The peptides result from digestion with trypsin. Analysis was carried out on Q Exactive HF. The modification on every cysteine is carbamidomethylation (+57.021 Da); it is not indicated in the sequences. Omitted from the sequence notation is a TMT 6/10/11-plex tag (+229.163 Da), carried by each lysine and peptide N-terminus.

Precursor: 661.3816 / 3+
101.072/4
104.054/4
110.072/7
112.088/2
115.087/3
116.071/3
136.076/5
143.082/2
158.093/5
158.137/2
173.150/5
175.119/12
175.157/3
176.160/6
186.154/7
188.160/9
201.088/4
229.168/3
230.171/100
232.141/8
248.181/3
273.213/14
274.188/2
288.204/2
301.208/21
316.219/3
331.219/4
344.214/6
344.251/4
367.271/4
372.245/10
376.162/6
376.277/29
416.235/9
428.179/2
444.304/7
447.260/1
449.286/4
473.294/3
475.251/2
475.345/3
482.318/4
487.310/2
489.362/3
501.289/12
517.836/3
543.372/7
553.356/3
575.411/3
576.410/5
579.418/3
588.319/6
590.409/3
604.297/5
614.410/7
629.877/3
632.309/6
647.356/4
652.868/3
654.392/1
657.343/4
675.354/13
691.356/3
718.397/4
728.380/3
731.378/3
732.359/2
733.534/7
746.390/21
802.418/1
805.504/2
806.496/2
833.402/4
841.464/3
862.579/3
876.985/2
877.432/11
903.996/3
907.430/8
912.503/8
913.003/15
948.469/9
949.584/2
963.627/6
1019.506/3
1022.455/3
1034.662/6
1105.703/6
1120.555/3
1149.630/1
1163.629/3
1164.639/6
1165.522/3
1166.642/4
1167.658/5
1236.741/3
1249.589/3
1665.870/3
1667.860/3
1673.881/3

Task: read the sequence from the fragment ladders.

Precursor (3+) at m/z 661.3816: neutral mass 1981.123 Da.

We read the y series from the C-terminus, starting from water plus a proton (19.018):
y1 376.277: +357.259 = K(+229.16)
y2 733.534: +357.257 = K(+229.16)
y3 862.579: +129.045 = E
y4 963.627: +101.048 = T
y5 1034.662: +71.035 = A
y6 1105.703: +71.041 = A
y7 1236.741: +131.038 = M
What is left from the last y ion to MH+: 745.39 = a gap, left open

b series | from N-terminus | start H+ (1.007):
b1 301.208: +300.201 = A with the terminal +229.16
b2 372.245: +71.037 = A
b3 501.289: +129.044 = E
b4 588.319: +87.030 = S
b5 675.354: +87.035 = S
b6 746.390: +71.036 = A
b7 877.432: +131.042 = M
b8 948.469: +71.037 = A
b9 1019.506: +71.037 = A
b10 1120.555: +101.049 = T
b11 1249.589: +129.034 = E
Going from the last b ion to the whole peptide (MH+ minus water): 714.53 = maybe K(+229.16) + K(+229.16)

Peptide match AAESSAMAATEKK; calc. mass 1981.112 Da.

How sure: near certain
Labelled peaks: {"cleaved tag": 230.171, "y1": 376.277, "b6": 746.390, "b1": 301.208, "a1": 273.213, "b5": 675.354, "b3": 501.289, "b7": 877.432, "b2": 372.245, "b8": 948.469, "y2": 733.534, "y5": 1034.662, "b4": 588.319, "y6": 1105.703, "y4": 963.627, "M immonium": 104.054, "y2 2+": 367.271, "a6": 718.397, "a2": 344.251, "b5-H2O": 657.343, "y4 2+": 482.318, "a5": 647.356, "a3": 473.294, "y5 2+": 517.836, "b6-H2O": 728.380, "b11": 1249.589, "b9": 1019.506, "y12 2+": 841.464, "y6 2+": 553.356, "y7": 1236.741, "y3": 862.579, "b10": 1120.555, "y8 2+": 654.392}